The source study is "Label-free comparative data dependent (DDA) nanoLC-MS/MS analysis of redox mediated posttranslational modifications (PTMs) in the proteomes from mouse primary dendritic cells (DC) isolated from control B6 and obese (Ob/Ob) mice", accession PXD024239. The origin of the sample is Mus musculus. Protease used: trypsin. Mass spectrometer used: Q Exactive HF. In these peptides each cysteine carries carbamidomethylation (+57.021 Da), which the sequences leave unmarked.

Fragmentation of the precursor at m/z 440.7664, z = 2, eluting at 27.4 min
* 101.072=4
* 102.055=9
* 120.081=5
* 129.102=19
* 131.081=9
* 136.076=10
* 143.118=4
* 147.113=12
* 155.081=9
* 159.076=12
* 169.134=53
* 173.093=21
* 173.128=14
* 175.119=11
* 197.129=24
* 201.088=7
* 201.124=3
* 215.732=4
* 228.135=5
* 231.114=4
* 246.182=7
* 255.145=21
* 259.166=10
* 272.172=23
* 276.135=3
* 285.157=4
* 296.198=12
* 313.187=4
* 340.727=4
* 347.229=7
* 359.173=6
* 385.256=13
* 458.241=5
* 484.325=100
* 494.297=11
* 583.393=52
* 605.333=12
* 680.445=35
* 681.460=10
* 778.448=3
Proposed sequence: AEPVVIPR 99%
Modifications: none; Calculated mass: 879.5178 Da; Matched intensity: 66%; Bonds covered: 6 of 7; Taxon: Mus musculus; Observed mass: 879.518 Da; Residues whose order the peaks leave open: A1-E2
Peak assignments: 102.055 -> Imm-E; 169.134 -> internal PV-CO; 173.093 -> a2+; 175.119 -> y1+; 197.129 -> internal PV; 201.088 -> b2+; 255.145 -> y2-NH3+; 272.172 -> y2+; 296.198 -> internal PVV; 340.727 -> y6++; 385.256 -> y3+; 484.325 -> y4+; 583.393 -> y5+; 680.445 -> y6+